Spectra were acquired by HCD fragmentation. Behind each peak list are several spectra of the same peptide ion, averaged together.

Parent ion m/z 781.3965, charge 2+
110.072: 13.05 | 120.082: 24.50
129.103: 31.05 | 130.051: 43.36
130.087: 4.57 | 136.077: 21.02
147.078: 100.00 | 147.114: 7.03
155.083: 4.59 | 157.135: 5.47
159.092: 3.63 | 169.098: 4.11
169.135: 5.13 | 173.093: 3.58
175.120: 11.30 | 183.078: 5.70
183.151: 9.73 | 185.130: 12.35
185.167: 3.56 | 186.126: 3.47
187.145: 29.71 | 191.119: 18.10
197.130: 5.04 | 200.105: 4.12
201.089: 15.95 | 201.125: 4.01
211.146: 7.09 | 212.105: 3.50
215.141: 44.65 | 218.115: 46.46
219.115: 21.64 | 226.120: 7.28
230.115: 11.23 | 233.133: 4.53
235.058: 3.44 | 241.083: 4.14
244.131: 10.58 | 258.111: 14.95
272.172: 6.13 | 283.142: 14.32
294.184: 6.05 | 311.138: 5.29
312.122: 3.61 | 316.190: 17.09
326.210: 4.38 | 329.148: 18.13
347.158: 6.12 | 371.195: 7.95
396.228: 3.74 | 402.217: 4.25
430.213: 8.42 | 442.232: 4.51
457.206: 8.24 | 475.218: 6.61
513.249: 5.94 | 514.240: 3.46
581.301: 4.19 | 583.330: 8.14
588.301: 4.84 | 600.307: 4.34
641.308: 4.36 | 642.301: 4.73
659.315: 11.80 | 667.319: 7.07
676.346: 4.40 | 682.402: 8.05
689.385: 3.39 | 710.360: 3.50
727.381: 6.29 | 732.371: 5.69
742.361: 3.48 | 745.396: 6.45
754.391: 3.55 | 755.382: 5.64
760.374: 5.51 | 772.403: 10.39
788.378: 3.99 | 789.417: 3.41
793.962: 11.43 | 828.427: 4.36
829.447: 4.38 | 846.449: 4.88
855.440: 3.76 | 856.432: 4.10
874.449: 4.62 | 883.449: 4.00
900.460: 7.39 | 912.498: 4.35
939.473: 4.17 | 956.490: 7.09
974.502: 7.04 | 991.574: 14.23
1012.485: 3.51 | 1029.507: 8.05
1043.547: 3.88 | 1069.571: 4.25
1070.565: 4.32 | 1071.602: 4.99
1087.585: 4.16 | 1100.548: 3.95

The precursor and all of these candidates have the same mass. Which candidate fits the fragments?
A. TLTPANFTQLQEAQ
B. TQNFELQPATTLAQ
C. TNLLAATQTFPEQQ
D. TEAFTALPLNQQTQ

TLTPANFTQLQEAQ, labeled A.

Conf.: high
Fragment matches: 120.082 is F immonium, 130.051 is y1-NH3+, 147.078 is y1+, 169.098 is PA internal, 187.145 is a2+, 197.130 is b2-H2O+, 200.105 is y2-H2O+, 201.089 is y2-NH3+, 212.105 is TQ-H2O internal, 215.141 is b2+, 218.115 is y2+, 230.115 is TQ internal, 258.111 is QE internal, 283.142 is PAN internal, 316.190 is b3+, 329.148 is y3-H2O+, 347.158 is y3+, 371.195 is LQE internal, 430.213 is PANF internal, 442.232 is LQEA internal, 457.206 is y4-H2O+, 475.218 is y4+, 581.301 is b6-NH3+, 588.301 is y5+, 659.315 is PANFTQ internal, 727.381 is b7-H2O+, 745.396 is b7+, 772.403 is prec-H2O++, 828.427 is b8-H2O+, 846.449 is b8+, 956.490 is b9-H2O+, 974.502 is b9+, 1069.571 is b10-H2O+, 1070.565 is b10-NH3+, 1087.585 is b10+